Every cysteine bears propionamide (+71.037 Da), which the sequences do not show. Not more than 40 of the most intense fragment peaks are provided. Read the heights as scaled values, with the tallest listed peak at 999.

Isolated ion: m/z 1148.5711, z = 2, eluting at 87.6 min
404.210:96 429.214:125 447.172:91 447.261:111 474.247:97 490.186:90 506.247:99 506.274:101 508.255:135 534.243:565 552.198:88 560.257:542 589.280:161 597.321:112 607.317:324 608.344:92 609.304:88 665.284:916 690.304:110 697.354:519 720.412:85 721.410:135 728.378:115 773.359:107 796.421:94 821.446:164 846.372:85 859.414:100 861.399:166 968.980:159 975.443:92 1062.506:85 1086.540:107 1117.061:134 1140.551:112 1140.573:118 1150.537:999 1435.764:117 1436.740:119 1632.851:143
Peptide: VM[Oxidation]ICMPVGGPDLSLVSYTAQK
Confidence: strong, 85%
Modifications: oxidation on M2
Theoretical neutral mass: 2295.1313 Da
Matched intensity: 38%
Bond coverage: 8 of 20
Source protein: Phosphatase and actin regulator 1 (PHACTR1, Q9C0D0)
Location: 245-265
Protein's organism: Homo sapiens
Neutral mass: 2295.128 Da
Fragment matches:
mz,ion
665.284,b5
534.243,b4
697.354,y6
861.399,b7
968.980,y18^2
1436.740,b14-64
1435.764,y14
447.261,y4
506.247,a4
796.421,y7
975.443,b9

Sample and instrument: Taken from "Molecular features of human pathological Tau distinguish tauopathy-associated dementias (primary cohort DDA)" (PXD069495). The specimen is from Homo sapiens. Recorded for this sample: material: cerebral cortex; clinical group: chronic traumatic encephalopathy; extract: sarkosyl-insoluble fraction. enzyme=trypsin. The mass spectrometer was timsTOF Pro.